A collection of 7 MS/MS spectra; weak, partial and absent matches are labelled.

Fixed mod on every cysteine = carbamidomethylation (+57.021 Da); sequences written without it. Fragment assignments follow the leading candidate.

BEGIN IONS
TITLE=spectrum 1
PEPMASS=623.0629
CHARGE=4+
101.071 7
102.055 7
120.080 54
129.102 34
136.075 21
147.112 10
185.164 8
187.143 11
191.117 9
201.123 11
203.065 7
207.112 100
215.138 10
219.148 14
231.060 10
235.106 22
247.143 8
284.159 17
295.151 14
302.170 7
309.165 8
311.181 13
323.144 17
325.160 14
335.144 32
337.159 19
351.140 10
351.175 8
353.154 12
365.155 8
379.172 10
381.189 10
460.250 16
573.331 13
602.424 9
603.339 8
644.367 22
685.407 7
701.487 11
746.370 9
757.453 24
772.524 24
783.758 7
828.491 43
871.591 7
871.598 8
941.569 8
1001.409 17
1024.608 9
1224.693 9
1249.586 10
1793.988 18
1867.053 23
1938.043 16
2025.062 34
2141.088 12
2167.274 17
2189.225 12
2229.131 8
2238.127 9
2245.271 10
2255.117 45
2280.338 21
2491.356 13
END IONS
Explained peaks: 102.055 is Imm-E | 120.080 is Imm-F | 129.102 is y1-H2O | 136.075 is Imm-Y | 147.112 is y1 | 207.112 is a2 | 235.106 is b2 | 602.424 is y5 | 701.487 is y6 | 772.524 is y7 | 871.598 is y8 | 1793.988 is y16 | 1938.043 is y18 | 2025.062 is y19 | 2255.117 is y21
Ranking: {"SFDDSGSGYCRSEAVVAVLLTKK": "probable"}
Chemical formula: C107H173N29O37S
Monoisotopic mass: 2488.2268 Da
Organism: Mus musculus

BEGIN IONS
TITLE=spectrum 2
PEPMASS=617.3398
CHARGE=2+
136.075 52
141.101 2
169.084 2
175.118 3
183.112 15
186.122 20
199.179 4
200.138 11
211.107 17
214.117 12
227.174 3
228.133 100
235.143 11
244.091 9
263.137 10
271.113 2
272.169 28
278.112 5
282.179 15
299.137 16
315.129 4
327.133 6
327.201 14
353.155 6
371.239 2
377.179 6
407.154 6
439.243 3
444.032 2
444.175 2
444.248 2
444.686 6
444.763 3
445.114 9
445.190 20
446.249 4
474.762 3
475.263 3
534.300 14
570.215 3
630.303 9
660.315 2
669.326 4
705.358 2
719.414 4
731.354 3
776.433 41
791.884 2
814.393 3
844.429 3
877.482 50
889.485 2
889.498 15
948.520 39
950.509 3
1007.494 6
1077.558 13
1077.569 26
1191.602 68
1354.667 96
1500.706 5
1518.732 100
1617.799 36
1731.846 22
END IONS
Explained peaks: 136.075 is Imm-Y | 199.179 is a2 | 227.174 is b2 | 630.303 is y5 | 731.354 is y6 | 844.429 is y7 | 1007.494 is y8
Ranking: {"ILYLTPEQEK": "uncertain"}

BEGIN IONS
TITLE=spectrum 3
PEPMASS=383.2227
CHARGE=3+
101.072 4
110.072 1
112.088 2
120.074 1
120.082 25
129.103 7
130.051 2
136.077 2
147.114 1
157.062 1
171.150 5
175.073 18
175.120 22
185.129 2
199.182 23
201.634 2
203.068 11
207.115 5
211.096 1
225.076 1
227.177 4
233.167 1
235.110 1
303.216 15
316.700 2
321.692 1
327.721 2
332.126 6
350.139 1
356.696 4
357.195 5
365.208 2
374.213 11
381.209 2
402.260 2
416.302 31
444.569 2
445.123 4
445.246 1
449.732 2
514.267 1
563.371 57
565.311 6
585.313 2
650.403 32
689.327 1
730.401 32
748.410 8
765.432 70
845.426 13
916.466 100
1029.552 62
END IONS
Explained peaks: none
Ranking: no confident match

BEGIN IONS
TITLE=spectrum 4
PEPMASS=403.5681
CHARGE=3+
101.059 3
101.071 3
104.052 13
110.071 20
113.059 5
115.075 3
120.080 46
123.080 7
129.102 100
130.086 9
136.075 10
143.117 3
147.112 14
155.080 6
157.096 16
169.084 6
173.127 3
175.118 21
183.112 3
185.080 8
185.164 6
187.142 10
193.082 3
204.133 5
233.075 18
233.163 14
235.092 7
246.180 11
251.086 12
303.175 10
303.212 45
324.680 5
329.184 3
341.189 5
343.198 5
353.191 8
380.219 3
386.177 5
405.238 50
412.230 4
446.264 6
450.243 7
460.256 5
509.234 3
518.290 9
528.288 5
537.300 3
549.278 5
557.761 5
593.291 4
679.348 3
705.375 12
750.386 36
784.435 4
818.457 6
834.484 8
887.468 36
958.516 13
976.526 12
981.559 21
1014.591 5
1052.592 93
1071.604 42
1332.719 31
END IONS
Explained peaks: 120.080 is Imm-F | 129.102 is a2 | 157.096 is b2 | 175.118 is y1 | 303.212 is y2 | 518.290 is y8-NH3++ | 834.484 is y6 | 981.559 is y7 | 1052.592 is y8
Ranking: {"GVAFIRFDKR": "uncertain"}

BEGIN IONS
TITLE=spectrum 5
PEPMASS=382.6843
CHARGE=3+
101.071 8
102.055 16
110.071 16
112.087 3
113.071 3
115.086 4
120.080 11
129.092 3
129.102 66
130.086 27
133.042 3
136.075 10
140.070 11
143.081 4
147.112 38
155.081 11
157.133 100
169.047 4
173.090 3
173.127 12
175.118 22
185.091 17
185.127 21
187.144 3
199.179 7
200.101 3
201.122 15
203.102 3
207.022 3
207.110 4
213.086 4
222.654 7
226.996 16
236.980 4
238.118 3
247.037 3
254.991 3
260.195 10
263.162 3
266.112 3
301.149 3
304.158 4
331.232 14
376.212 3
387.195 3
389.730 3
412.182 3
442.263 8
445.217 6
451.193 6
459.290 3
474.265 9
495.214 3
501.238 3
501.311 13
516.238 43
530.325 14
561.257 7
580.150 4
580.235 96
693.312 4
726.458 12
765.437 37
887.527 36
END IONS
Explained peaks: none
Ranking: no reliable match

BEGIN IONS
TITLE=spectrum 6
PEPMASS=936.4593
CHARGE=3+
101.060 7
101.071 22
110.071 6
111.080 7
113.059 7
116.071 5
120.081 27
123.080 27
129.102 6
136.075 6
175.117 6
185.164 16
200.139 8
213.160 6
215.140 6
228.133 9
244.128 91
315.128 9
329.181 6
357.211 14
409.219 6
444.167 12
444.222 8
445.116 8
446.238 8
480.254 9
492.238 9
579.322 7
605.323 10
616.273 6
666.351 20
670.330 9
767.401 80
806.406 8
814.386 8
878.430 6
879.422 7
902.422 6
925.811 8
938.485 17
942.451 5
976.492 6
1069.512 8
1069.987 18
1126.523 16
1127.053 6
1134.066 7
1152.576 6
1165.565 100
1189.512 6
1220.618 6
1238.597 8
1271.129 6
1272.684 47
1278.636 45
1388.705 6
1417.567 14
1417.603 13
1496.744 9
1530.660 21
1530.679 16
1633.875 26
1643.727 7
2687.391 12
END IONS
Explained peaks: none
Ranking: none found

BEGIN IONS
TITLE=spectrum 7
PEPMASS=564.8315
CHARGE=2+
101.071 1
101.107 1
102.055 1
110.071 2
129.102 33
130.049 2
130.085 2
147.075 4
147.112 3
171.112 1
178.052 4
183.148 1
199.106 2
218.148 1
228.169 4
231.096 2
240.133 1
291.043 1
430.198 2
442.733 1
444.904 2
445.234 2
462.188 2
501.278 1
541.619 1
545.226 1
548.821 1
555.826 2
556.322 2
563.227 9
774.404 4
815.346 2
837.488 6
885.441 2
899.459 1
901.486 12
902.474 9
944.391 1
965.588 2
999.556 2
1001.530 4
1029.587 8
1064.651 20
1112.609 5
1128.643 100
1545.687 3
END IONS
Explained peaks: 101.107 is Imm-K | 129.102 is y1-H2O | 130.085 is y1-NH3 | 147.112 is y1 | 228.169 is b2 | 442.733 is y8-NH3++ | 555.826 is precursor-H2O++ | 556.322 is precursor-NH3++ | 901.486 is y8 | 965.588 is y9-CH4SO | 1029.587 is y9
Ranking: {"VKGPVRM[+15.9949]PTK": "uncertain"}

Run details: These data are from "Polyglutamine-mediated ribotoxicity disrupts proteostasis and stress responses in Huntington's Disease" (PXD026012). Organisms in this study: Homo sapiens and Mus musculus. Peptides were generated by digestion with trypsin. Note that fragments of known charge are reported as if singly charged.